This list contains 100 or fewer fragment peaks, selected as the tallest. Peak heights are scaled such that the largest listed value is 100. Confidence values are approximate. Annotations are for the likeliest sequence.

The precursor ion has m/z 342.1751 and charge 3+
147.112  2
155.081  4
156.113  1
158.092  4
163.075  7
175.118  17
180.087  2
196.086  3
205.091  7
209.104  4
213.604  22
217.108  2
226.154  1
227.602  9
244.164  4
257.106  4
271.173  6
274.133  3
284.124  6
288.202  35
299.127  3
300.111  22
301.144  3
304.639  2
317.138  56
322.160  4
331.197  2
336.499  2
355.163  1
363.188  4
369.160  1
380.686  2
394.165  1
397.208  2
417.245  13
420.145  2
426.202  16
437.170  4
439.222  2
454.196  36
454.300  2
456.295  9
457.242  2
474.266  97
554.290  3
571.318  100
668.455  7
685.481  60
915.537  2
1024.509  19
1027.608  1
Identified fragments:
m/z 175.118: y1
m/z 288.202: y2
m/z 417.245: y3
m/z 474.266: y4
m/z 571.318: y5
m/z 317.138: b2
m/z 454.196: b3
m/z 227.602: b3(2+)
m/z 304.639: b5(2+)
m/z 369.160: b6(2+)
m/z 158.092: y1-NH3
m/z 271.173: y2-NH3
m/z 457.242: y4-NH3
m/z 554.290: y5-NH3
m/z 299.127: b2-H2O
m/z 300.111: b2-NH3
m/z 437.170: b3-NH3
m/z 426.202: a3
m/z 336.499: precursor-NH3(3+)
m/z 1024.509: precursor
m/z 155.081: internal-PG
m/z 284.124: internal-PGE
m/z 397.208: internal-PGEL
Top candidate: C(+57.02)RHPGELR - near certain
Elemental formula: C41H69N17O12S | Matched intensity: 74% | Backbone bonds with an ion: 6 of 7 | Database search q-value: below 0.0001 | From protein: C4b-binding protein alpha chain (C4BPA, P04003) | Location: 113-120

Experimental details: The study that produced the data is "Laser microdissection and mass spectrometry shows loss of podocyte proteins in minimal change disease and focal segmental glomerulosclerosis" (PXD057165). Species of origin: Homo sapiens. Recorded for this sample: material: kidney glomeruli (laser-microdissected, FFPE biopsy); clinical group: membranous nephropathy. The proteins were cleaved with trypsin. Spectra were acquired on Q Exactive.